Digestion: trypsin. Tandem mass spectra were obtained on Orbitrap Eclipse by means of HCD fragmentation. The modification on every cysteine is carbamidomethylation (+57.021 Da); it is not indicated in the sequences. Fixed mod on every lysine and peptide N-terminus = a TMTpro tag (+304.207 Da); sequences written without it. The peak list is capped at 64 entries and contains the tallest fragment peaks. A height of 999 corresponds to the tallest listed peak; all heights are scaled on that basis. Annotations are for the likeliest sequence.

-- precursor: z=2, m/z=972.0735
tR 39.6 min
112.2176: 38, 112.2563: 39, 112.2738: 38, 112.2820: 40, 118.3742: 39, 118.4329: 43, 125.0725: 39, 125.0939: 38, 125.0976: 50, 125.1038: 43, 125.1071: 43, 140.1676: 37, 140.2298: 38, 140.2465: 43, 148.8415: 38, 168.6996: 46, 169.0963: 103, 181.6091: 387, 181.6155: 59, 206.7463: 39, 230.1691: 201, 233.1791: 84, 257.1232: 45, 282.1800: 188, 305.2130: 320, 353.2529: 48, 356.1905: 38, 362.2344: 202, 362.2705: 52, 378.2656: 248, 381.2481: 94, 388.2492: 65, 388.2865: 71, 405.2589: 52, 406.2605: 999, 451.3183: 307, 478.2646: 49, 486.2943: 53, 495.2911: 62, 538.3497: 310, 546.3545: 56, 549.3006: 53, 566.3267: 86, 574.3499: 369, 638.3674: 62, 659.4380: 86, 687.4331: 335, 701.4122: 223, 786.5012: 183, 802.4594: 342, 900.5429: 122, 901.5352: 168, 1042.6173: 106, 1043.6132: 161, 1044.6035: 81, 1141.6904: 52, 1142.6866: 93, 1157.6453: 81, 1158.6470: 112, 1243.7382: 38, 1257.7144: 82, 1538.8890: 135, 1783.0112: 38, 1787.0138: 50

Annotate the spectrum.
451.3183  y1 +K
538.3497  y2 +S
701.4122  y3 +Y
802.4594  y4 +T
901.5352  y5 +V
1157.6453  y8 +NAA
406.2605  b1 +T
574.3499  b3 +PA
687.4331  b4 +L
786.5012  b5 +V
900.5429  b6 +N
1042.6173  b8 +AA
1141.6904  b9 +V
378.2656  a1
546.3545  a3
659.4380  a4
169.0963  PA internal
257.1232  NAA internal
282.1800  PAL internal
356.1905  VNAA internal
381.2481  PALV internal
495.2911  PALVN internal
566.3267  PALVNA internal
305.2130  intact tag
1158.6470  y8 13C

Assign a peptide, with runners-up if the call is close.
{"TPALVNAAVTYSK": 0.99}

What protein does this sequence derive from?
ATP synthase F(0) complex subunit g, mitochondrial (ATP5MG, O75964), residues 12 to 24.

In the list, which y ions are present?
y1, y2, y3, y4, y5 and y8.